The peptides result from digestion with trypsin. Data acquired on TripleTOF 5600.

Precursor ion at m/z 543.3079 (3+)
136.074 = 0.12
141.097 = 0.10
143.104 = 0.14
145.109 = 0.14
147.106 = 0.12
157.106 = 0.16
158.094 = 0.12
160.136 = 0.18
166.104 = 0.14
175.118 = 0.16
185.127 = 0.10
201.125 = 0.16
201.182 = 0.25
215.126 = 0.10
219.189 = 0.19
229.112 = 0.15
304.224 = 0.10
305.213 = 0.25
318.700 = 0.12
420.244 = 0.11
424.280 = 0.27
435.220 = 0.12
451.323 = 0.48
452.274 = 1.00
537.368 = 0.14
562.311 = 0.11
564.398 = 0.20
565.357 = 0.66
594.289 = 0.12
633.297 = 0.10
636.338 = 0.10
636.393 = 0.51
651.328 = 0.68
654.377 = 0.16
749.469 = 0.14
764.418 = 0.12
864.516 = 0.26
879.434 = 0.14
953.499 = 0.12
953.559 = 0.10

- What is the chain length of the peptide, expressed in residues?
  The peptide has 12 residues.

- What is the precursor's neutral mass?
  (m/z − 1.00728) × 3 = 1626.902 Da.

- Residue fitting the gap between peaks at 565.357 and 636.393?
  The residue matching the gap of 71.036 is alanine (A), residue mass 71.037.

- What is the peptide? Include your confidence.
  (+304.21)-FLALDLGGTNFR, probability 99%

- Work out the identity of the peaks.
  y1 = 175.118 | y5 = 594.289 | y6 = 651.328 | y7 = 764.418 | y8 = 879.434 | b1 = 452.274 | b2 = 565.357 | b3 = 636.393 | b4 = 749.469 | b5 = 864.516 | y1-H2O = 157.106 | y1-NH3 = 158.094 | y6-H2O = 633.297 | a1 = 424.280 | a2 = 537.368 | int LA = 185.127 | whole tag = 305.213

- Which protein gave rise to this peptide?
  Hexokinase-3 (HK3, P52790), residues 538 to 549 (shared; other genes: 3).

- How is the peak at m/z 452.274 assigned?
  The peak at m/z 452.274 comes from b1, that is, the first residue (F), charge 1+.

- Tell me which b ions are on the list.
  b1, b2, b3, b4 and b5.